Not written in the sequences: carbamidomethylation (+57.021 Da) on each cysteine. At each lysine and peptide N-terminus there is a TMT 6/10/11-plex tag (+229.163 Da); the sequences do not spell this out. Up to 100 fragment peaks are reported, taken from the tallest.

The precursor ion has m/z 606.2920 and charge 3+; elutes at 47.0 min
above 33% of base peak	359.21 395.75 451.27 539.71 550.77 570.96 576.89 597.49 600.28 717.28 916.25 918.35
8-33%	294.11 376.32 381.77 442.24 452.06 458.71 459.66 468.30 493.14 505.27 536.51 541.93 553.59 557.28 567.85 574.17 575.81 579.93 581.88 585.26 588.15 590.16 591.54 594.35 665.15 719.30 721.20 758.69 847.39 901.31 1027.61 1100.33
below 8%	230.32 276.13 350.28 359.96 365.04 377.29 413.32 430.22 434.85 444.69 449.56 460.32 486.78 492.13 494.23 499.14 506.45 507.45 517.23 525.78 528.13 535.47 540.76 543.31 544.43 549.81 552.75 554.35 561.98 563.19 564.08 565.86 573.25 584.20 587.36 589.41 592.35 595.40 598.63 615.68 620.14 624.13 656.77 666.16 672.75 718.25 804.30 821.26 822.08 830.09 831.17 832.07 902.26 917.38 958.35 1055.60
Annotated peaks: y2 = 505.27, y3 = 620.14, y4 = 717.28, y4^2+ = 359.21, y5 = 804.30, y6 = 901.31, y6^2+ = 451.27, y7 = 958.35, y8^2+ = 528.13, y9^2+ = 576.89, b3 = 665.15, b6 = 916.25, b6^2+ = 458.71, b8 = 1100.33, b8^2+ = 550.77, b11^2+ = 721.20, y6-18^2+ = 442.24, y9-18^2+ = 567.85, b9-18^2+ = 590.16, p-18^3+ = 600.28, b3 M+1 = 666.16, y4 M+1 = 718.25, y6 M+1 = 902.26, b6 M+1 = 917.38
Leading candidate: DCCPPGPSPDEK (confidence 0.99)
Chemical formula: C70[13C]8H123N17[15N]2O26S2
Monoisotopic mass: 1815.8537 Da
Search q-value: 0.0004
Protein match: Leukocyte receptor cluster member 1 homolog (Leng1, Q9DB98)
Location: 139-150

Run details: organism=Mus musculus. The peptides result from digestion with trypsin. The experiment used CID for fragmentation. MS2 resolution: low (0.5 m/z tolerance).